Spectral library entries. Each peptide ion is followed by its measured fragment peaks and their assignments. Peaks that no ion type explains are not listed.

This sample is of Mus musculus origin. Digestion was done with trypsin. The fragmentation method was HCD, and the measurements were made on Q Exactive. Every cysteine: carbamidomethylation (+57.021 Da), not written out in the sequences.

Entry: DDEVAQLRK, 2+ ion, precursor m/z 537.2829
84.045/332 "immonium E-H2O"
84.081/457 "immonium K-NH3"
86.097/773 "immonium L/I"
88.040/152 "a1"
101.071/193 "immonium Q"
102.055/503 "immonium E"
129.102/490 "y1-H2O"
130.086/334 "y1-NH3"
147.113/475 "y1"
203.066/325 "a2"
231.061/909 "b2"
245.077/146 "int. DE"
357.736/141 "y6++"
360.104/951 "b3"
413.251/151 "y7-H2O++"
422.255/137 "y7++"
544.356/307 "y4"
615.393/1000 "y5"
714.458/293 "y6"
Probability: 99%